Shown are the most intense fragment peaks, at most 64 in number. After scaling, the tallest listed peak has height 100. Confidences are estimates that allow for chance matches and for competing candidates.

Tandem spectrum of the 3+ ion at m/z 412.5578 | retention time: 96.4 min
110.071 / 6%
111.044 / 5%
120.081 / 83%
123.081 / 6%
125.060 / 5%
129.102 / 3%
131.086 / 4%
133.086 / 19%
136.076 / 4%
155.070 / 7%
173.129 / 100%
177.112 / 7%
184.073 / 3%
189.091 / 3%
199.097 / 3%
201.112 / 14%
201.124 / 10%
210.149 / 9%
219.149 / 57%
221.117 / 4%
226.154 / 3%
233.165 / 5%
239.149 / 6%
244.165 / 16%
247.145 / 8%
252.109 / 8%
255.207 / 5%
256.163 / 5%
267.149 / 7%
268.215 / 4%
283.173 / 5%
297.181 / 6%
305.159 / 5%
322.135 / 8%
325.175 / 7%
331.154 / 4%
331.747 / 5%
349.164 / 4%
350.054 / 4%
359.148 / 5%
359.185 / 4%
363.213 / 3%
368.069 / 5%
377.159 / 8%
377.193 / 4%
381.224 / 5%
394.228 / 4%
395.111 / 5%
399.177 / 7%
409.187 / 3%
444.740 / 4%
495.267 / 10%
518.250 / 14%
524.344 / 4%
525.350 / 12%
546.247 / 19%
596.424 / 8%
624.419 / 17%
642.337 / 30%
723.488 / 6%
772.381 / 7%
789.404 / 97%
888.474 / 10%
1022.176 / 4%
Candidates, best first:
1) SLFVFFNHPK: secure
Calculated monoisotopic mass: 1234.6499 Da; Precursor mass error: +1.4 ppm; Cleavages seen: 7 of 9; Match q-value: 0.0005; Protein match: Eukaryotic translation initiation factor 3 subunit E (EIF3E, P60228); Species: Homo sapiens; Measured neutral mass: 1234.652 Da; Order not shown by the fragments: S1-L2, P9-K10
Assigned peaks: y2 at 244.165, y3 at 381.224, y4 at 495.267, y5 at 642.337, y6 at 789.404, y7 at 888.474, y7(2+) at 444.740, b2 at 201.124, y1-18 at 129.102, y2-18 at 226.154, y3-18 at 363.213, y6-17 at 772.381, a2 at 173.129, FV-28 internal at 219.149, FV internal at 247.145, NH internal at 252.109, NHP internal at 349.164, FNH internal at 399.177, FFN internal at 409.187, FFNH internal at 546.247, imm(H) at 110.071, imm(F) at 120.081

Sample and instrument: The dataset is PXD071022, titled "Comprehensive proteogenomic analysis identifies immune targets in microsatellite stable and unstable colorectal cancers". Sample origin: Homo sapiens. Measurement was carried out with no protease digestion. Recorded on Orbitrap Ascend.